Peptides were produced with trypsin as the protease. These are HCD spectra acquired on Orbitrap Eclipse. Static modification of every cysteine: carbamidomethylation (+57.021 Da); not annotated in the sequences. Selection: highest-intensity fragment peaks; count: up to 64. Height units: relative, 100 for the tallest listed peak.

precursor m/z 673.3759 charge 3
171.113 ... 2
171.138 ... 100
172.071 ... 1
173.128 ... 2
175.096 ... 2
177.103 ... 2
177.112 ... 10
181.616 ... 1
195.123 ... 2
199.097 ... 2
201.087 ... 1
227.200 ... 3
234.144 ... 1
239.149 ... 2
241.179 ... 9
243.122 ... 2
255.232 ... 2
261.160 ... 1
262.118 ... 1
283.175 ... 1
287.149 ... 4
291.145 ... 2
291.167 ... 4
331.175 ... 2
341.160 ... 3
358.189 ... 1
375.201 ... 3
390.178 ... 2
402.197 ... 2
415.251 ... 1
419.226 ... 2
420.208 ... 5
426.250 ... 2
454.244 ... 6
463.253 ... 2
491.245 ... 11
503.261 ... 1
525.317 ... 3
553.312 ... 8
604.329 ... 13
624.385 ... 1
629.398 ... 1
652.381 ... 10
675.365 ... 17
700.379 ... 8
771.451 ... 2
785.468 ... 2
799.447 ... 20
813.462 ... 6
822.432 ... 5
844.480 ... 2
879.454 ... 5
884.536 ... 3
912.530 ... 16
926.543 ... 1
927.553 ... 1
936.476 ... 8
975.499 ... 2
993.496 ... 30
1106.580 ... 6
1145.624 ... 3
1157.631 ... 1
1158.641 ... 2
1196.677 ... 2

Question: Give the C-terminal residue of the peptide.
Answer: Lysine, written K.

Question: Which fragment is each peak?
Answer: 234.144 = y2+ +SK, 291.167 = y3+ +G, 420.208 = y4+ +E, 491.245 = y5+ +A, 604.329 = y6+ +L, 675.365 = y7+ +A, 822.432 = y8+ +F, 879.454 = y9+ +G, 936.476 = y10+ +G, 993.496 = y11+ +G, 1106.580 = y12+ +L, 553.312 = b5+, 652.381 = b6+ +V, 799.447 = b7+ +F, 912.530 = b8+ +L, 1196.677 = b12+, 402.197 = y4-H2O+, 525.317 = a5+, 624.385 = a6+, 771.451 = a7+, 884.536 = a8+, 171.113 = internal-GL, 172.071 = internal-GGG, 201.087 = internal-AE, 261.160 = internal-FL, 262.118 = internal-GGF, 341.160 = internal-PWG, 454.244 = internal-PWGL, 700.379 = internal-PWGLVF

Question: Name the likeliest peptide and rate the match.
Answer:
* VPWGLVFLLGGGFALAEGSK, 99%

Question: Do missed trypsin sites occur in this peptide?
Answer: No missed sites.